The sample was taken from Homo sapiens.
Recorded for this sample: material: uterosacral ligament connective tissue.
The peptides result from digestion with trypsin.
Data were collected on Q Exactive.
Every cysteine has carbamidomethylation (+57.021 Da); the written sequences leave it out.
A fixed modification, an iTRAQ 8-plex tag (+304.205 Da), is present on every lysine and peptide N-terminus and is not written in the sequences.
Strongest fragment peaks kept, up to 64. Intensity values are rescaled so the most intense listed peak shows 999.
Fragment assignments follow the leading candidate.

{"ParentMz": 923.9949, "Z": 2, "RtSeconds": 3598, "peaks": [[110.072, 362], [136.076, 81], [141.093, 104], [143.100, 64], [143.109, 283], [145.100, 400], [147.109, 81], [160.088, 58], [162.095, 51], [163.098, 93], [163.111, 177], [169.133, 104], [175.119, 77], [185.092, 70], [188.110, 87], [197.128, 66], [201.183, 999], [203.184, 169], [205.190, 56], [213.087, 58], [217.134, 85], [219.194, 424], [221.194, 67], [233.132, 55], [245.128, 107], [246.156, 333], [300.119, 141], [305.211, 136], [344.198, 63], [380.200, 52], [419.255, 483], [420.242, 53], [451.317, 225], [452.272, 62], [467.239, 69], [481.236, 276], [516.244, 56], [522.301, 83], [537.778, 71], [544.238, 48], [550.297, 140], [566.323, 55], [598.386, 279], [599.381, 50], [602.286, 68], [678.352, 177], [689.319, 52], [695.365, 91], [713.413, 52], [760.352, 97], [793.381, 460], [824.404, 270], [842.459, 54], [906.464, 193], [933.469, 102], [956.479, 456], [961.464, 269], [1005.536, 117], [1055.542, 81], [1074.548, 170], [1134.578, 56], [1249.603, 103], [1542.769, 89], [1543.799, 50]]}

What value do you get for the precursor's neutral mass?
Applying (m/z − 1.00728) × 2 yields 1845.975 Da.

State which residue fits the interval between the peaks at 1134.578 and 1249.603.
Observed 115.025, residue mass 115.027, matched to aspartate (D).

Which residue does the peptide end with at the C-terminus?
It is lysine (K).

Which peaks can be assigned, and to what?
451.317	y(1)
598.386	y(2)
713.413	y(3)
842.459	y(4)
419.255	b(1)
550.297	b(2)
678.352	b(3)
793.381	b(4)
906.464	b(5)
1005.536	b(6)
1134.578	b(7)
1249.603	b(8)
522.301	a(2)
305.211	whole tag

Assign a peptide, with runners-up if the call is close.
NMQDLVEDFK
Match probability: 0.99
Probably co-isolated: FNEEHIPDSPFVVPVASPSGDAR (3+, m/z 924.46): y(1) 175.119, y(2) 246.156, b(2) 566.323, y(6) 602.286, y(7) 689.319, b(3) 695.365, b(4) 824.404, y(10) 956.479, b(5) 961.464, y(11) 1055.542, b(6) 1074.548